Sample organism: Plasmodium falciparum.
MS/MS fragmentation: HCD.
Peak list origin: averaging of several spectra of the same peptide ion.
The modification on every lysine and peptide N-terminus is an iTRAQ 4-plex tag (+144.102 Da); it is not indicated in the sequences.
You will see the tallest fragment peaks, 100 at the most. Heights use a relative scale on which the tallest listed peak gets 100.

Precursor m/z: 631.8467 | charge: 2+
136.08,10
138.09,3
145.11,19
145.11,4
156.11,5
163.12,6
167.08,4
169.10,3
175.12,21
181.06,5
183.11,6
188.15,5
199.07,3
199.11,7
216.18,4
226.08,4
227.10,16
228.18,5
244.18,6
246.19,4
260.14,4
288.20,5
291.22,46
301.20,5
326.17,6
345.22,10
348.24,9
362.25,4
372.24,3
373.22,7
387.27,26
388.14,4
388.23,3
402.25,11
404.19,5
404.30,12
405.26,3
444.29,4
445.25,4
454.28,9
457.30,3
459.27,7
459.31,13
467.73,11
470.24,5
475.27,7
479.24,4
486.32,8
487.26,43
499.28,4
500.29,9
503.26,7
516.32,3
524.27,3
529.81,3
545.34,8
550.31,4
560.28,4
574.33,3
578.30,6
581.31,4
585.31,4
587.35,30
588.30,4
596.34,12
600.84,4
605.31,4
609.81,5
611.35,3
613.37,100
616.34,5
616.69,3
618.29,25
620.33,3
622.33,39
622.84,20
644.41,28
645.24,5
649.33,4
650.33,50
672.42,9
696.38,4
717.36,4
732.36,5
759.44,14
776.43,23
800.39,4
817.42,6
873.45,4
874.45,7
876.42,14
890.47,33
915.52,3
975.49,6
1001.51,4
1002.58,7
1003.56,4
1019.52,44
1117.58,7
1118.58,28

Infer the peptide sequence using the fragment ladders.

In neutral form, the 2+ precursor at m/z 631.8467 has a mass of 1261.679 Da.

y ions, from the C-terminus, starting at water plus a proton (19.018):
y1 175.12: +156.10 = R
y2 288.20: +113.08 = L/I
y3 387.27: +99.07 = V
y4 516.32: +129.05 = E
y5 613.37: +97.05 = P
y6 776.43: +163.06 = Y
y7 890.47: +114.04 = N
y8 1019.52: +129.05 = E
Remaining mass between the last y ion and MH+: 243.17 = V with the terminal +144.10

b series, read from the N-terminus, beginning at a proton (1.007):
b1 244.18: +243.17 = V with the terminal +144.10
b2 373.22: +129.04 = E
b3 487.26: +114.04 = N
b4 650.33: +163.07 = Y
b6 876.42: +226.09 = perhaps E + P (order unknown)
b7 975.49: +99.07 = V
What remains between the final b ion and the whole peptide (MH+, less water)? 269.19 = perhaps L/I + R (order unknown)

The peptide that matches is VENYPEVIR, with a calculated mass of 1261.679 Da. The mass differences alone cannot distinguish L from I.

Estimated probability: 99%
Explained peaks: 175.12 is y1+, 288.20 is y2+, 387.27 is y3+, 516.32 is y4+, 613.37 is y5+, 776.43 is y6+, 890.47 is y7+, 1019.52 is y8+, 244.18 is b1+, 373.22 is b2+, 487.26 is b3+, 650.33 is b4+, 876.42 is b6+, 975.49 is b7+, 499.28 is y4-NH3+, 596.34 is y5-NH3+, 873.45 is y7-NH3+, 1001.51 is y8-H2O+, 470.24 is b3-NH3+, 216.18 is a1+, 345.22 is a2+, 459.27 is a3+, 622.33 is a4+, 622.84 is precursor-H2O++, 199.11 is int(PE-CO), 227.10 is int(PE), 326.17 is int(PEV), 136.08 is Y immonium, 145.11 is cleaved tag